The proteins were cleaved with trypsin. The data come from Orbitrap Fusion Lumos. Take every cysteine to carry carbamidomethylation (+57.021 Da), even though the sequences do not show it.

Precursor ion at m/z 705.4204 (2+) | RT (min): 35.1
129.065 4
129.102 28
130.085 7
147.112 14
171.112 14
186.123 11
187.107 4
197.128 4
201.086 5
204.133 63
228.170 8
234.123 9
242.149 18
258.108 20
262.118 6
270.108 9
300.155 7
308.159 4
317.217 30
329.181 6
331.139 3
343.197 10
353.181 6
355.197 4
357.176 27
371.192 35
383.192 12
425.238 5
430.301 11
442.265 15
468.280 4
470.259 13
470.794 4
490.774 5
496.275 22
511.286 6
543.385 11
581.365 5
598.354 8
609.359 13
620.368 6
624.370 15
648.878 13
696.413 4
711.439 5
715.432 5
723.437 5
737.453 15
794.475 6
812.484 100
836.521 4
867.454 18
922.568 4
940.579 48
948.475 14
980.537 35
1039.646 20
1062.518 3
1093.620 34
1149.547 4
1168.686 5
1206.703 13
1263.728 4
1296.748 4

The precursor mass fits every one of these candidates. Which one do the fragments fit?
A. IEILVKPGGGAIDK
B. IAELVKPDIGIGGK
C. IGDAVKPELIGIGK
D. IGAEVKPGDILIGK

Chosen: D (IGAEVKPGDILIGK). Count the b and y ions that match: 4 for A, 6 for B, 11 for C and 25 for D.

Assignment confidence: 99%
Ion assignments: int(GA) at 129.065 | y1-H2O at 129.102 | y1-NH3 at 130.085 | y1 at 147.112 | b2 at 171.112 | y2-H2O at 186.123 | y2-NH3 at 187.107 | int(AE) at 201.086 | y2 at 204.133 | int(VK) at 228.170 | b3 at 242.149 | int(GAE) at 258.108 | int(PGD) at 270.108 | int(AEV) at 300.155 | y3 at 317.217 | a4 at 343.197 | b4-H2O at 353.181 | int(GAEV) at 357.176 | b4 at 371.192 | int(PGDI) at 383.192 | y4 at 430.301 | a5 at 442.265 | b5 at 470.259 | y9++ at 470.794 | b10++ at 490.774 | int(PGDIL) at 496.275 | y5 at 543.385 | b6 at 598.354 | int(PGDILI) at 609.359 | y12++ at 620.368 | y13++ at 648.878 | parent-H2O++ at 696.413 | y7 at 715.432 | y8-H2O at 794.475 | y8 at 812.484 | b9 at 867.454 | y9-H2O at 922.568 | y9 at 940.579 | b10 at 980.537 | y10 at 1039.646 | b11 at 1093.620 | y11 at 1168.686 | b12 at 1206.703 | b13 at 1263.728 | y13 at 1296.748